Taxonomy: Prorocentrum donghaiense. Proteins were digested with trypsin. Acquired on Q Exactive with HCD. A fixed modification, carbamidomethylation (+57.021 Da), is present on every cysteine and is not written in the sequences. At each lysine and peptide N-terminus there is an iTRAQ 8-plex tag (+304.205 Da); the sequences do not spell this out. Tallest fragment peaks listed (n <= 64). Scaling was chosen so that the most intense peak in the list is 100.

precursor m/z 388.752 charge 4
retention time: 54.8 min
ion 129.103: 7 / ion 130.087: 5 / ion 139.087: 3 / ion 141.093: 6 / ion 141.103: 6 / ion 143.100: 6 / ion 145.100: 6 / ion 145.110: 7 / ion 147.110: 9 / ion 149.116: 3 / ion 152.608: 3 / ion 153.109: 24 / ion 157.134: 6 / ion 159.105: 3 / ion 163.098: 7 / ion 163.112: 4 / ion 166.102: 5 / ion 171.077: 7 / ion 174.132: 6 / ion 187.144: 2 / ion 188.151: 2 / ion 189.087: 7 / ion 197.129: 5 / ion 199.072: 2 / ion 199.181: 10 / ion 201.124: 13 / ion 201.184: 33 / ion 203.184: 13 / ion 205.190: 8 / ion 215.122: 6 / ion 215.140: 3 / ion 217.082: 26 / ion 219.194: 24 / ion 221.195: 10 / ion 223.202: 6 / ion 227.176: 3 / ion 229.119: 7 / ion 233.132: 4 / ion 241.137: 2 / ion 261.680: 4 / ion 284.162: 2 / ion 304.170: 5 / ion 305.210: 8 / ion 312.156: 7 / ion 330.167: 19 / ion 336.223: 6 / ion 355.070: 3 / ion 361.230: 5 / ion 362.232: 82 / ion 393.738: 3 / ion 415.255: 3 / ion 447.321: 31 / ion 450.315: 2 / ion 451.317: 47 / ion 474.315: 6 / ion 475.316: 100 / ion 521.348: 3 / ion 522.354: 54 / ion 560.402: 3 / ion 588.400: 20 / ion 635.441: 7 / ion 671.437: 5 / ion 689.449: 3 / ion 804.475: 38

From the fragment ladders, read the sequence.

The precursor at m/z 388.752, charge 4+, has a neutral mass of 1550.979 Da.

Stepping through the y ions from the C-terminus, beginning from water plus a proton (19.018):
y1 451.317: +432.299 = K(+304.21)
y2 522.354: +71.037 = A
y3 635.441: +113.087 = L/I
Subtracting the last y ion from MH+: 916.55 = an open gap

With a proton (1.007) as the starting point, the b ladder from the N-terminus reads:
b1 362.232: +361.225 = G with the terminal +304.21
b2 475.316: +113.084 = L/I
b3 588.400: +113.084 = L/I
b4 689.449: +101.049 = T
b5 804.475: +115.026 = D

Given the precursor mass, the b ion at 804.475 and the y ion at 635.441 break bonds that are 113.08 apart: L/I

Peptide matched to the spectrum: GLITDLIAK, computed mass 1550.986 Da. The ladders do not distinguish L from I.

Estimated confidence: high
Annotated peaks: y1 at 451.317, y2 at 522.354, y2²⁺ at 261.680, y3 at 635.441, b1 at 362.232, b2 at 475.316, b3 at 588.400, b4 at 689.449, b5 at 804.475, b4-H2O at 671.437, a2 at 447.321, a3 at 560.402, internal IT-CO at 187.144, internal TD-CO at 189.087, internal IT-H2O at 197.129, internal TD-H2O at 199.072, internal LI-CO at 199.181, internal DL-CO at 201.124, internal IT at 215.140, internal TD at 217.082, internal LI at 227.176, internal DL at 229.119, internal ITD-H2O at 312.156, internal ITD at 330.167, whole tag at 305.210